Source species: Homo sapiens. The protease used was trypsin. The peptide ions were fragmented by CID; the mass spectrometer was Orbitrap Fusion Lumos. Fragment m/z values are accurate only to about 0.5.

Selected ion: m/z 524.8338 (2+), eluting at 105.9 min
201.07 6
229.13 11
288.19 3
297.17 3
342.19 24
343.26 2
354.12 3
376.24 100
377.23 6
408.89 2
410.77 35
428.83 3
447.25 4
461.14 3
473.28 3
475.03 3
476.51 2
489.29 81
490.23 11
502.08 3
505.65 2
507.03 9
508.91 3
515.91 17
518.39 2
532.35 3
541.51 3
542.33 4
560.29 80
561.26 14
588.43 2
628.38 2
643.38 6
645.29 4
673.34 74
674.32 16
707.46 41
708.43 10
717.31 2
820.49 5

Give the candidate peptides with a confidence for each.
1. DIIFAIK(+229.16): 95%

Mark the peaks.
201.07: a2
229.13: b2
342.19: b3
376.24: y1
377.23: y1 13C
410.77: y5^2+
489.29: y2
490.23: y2 13C
515.91: p-H2O^2+
560.29: b5 or y3
673.34: b6
674.32: b6 13C
707.46: y4
708.43: y4 13C
820.49: y5